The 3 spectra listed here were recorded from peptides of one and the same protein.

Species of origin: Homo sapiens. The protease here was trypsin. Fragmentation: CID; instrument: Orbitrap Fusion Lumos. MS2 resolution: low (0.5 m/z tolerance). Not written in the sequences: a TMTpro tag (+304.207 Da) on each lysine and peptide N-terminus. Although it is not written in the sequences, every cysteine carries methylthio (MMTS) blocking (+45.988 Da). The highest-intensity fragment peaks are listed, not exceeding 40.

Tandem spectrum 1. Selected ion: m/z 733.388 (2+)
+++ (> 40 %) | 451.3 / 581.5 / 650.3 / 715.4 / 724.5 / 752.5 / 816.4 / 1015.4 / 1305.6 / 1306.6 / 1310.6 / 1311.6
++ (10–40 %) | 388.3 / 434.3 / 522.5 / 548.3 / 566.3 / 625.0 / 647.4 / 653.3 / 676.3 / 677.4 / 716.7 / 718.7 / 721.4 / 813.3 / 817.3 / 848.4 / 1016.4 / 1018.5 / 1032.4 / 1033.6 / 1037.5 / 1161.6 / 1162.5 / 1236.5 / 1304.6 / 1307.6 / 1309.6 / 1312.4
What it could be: {"ETDYSDK": "very high"}
Peak annotations: 434.3 is b(1) or y(1)-NH3, 451.3 is y(1), 548.3 is y(2)-H2O, 566.3 is y(2), 650.3 is b(3), 653.3 is y(3), 724.5 is parent-H2O^2, 813.3 is b(4), 816.4 is y(4), 817.3 is y(4) isotope, 1015.4 is b(6), 1016.4 is b(6) isotope, 1032.4 is y(6), 1033.6 is y(6) isotope

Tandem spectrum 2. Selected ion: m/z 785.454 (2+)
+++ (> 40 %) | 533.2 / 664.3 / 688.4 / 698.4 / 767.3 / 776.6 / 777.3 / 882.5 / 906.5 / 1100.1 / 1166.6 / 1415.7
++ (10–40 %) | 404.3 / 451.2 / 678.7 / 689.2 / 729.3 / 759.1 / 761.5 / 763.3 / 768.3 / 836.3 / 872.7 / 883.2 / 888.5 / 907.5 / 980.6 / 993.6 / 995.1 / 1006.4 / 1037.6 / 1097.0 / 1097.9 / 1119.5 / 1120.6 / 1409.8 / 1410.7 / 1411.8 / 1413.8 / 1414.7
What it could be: {"VEMPMNLK": "very high"}
Peak annotations: 404.3 is b(1), 451.2 is y(1), 533.2 is b(2), 664.3 is b(3), 678.7 is y(3), 761.5 is b(4), 776.6 is parent-H2O^2, 777.3 is parent-NH3^2, 906.5 is y(5), 907.5 is y(5) isotope, 1006.4 is b(6), 1037.6 is y(6), 1119.5 is b(7), 1120.6 is b(7) isotope, 1166.6 is y(7)

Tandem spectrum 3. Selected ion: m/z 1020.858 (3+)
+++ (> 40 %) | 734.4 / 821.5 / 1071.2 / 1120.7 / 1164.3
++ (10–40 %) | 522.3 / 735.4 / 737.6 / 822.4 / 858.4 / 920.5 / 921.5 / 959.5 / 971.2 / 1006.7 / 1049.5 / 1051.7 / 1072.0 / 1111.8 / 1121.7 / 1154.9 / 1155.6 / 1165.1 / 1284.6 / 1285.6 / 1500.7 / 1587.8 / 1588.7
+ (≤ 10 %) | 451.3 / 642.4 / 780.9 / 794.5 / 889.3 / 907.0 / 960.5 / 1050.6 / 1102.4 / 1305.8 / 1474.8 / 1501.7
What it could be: {"SHISETPLDSESPQQAEVSPDAK": "very high"}
Peak annotations: 451.3 is y(1), 522.3 is y(2), 642.4 is b(3), 734.4 is y(4), 735.4 is y(4) isotope, 737.6 is y(11)^2, 780.9 is y(12)^2, 794.5 is b(12)^2, 821.5 is y(5), 822.4 is y(5) isotope, 858.4 is b(5), 889.3 is y(14)^2, 907.0 is b(14)^2, 920.5 is y(6), 921.5 is y(6) isotope, 959.5 is b(6), 960.5 is b(6) isotope, 971.2 is b(15)^2, 1006.7 is b(16)^2, 1049.5 is y(7), 1050.6 is y(7) isotope, 1051.7 is y(17)^2, 1071.2 is b(17)^2, 1102.4 is y(18)^2, 1111.8 is b(18)-H2O^2, 1120.7 is b(18)^2, 1164.3 is b(19)^2, 1284.6 is b(9), 1285.6 is b(9) isotope, 1305.8 is b(22)^2, 1500.7 is b(11), 1501.7 is b(11) isotope, 1587.8 is b(12), 1588.7 is b(12) isotope

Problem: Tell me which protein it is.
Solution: Very large A-kinase anchor protein (CRYBG3, Q68DQ2).